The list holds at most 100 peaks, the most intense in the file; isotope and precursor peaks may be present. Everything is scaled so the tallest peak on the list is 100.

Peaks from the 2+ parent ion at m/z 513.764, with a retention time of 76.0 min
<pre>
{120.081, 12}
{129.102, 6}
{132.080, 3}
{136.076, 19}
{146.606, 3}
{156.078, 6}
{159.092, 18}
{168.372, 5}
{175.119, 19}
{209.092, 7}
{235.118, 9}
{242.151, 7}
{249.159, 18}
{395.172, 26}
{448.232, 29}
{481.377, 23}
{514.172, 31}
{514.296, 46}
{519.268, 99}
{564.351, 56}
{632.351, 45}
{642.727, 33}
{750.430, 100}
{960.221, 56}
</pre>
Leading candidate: [-17.0265]-QPWLAC[+57.0215]LR
Assignment confidence: 99%
Modifications: cyclisation to pyroglutamate on the N-terminus and carbamidomethylation on C6; Calculated monoisotopic mass: 1025.5117 Da; Protein match: PH domain-containing protein (CHLRE_16g653700v5, A0A2K3CT15); Location: 350-357; Protein's organism: Chlamydomonas reinhardtii; Observed mass: 1025.513 Da; Order taken from the database: Q1-P2, C6-L7
Peak identities: 159.09 -> imm. W; 175.12 -> y(1); 209.09 -> b(2); 395.17 -> b(3); 448.23 -> y(3); 519.27 -> y(4); 632.35 -> y(5)

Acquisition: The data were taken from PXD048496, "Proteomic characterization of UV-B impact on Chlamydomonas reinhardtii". Sample species: Chlamydomonas reinhardtii. Recorded for this sample: material: cells, membrane-enriched pellet; treatment: control (UV-B blocked); time: 16 h; medium: High Salt Medium. Enzyme used for proteolysis: trypsin. Which instrument? Q Exactive HF.